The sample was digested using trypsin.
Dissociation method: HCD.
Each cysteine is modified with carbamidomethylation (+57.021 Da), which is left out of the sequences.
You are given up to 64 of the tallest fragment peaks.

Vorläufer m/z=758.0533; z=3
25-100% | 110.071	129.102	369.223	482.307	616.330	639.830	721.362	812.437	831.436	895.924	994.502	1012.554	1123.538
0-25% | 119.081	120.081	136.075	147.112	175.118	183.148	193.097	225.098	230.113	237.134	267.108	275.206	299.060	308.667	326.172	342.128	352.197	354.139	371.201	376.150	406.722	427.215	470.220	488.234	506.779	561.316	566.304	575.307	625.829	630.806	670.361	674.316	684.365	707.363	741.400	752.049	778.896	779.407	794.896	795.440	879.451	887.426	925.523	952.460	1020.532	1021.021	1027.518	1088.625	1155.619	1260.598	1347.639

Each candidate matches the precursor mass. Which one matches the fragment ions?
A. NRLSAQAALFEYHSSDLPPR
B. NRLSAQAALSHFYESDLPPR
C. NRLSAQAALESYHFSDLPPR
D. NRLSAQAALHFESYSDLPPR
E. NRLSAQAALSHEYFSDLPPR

Final answer: E, NRLSAQAALSHEYFSDLPPR. Number of matched b and y ions: 15 for A, 21 for B, 17 for C, 15 for D and 25 for E.

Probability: 99%
Marked peaks:
- 175.118: y1
- 369.223: y3
- 482.307: y4
- 684.365: y6
- 831.436: y7
- 994.502: y8
- 1123.538: y9
- 1260.598: y10
- 630.806: y10++
- 1347.639: y11
- 674.316: y11++
- 670.361: b6
- 741.400: b7
- 371.201: b7++
- 812.437: b8
- 406.722: b8++
- 925.523: b9
- 1012.554: b10
- 506.779: b10++
- 575.307: b11++
- 639.830: b12++
- 721.362: b13++
- 794.896: b14++
- 895.924: b16++
- 952.460: b17++
- 352.197: y3-NH3
- 566.304: b11-H2O++
- 752.049: prec-H2O+++
- 225.098: internal SH
- 267.108: internal HE
- 326.172: internal DLP
- 354.139: internal SHE
- 110.071: H immonium
- 120.081: F immonium
- 136.075: Y immonium